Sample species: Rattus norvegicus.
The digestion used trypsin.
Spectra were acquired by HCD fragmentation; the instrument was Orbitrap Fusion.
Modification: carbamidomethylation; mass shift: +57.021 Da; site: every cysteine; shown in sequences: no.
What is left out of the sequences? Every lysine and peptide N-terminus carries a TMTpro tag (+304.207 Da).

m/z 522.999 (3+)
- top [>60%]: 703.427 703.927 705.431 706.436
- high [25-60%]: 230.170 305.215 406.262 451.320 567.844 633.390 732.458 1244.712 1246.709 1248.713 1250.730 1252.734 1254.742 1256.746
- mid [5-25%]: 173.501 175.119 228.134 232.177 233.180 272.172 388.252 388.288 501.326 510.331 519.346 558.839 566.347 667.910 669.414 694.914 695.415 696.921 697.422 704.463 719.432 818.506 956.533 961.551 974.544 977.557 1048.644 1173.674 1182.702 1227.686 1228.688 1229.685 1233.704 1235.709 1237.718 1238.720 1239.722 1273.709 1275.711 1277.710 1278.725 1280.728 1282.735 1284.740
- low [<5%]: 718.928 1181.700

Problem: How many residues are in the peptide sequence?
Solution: Its length is 8 residues.

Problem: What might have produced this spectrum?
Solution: TINVIRDK (0.99)

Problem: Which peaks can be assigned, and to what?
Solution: 451.320 y1 | 566.347 y2 | 1048.644 y6 | 406.262 b1 | 519.346 b2 | 633.390 b3 | 732.458 b4 | 501.326 b6^2 | 558.839 b7^2 | 818.506 y4-NH3 | 704.463 a4 | 305.215 tag ion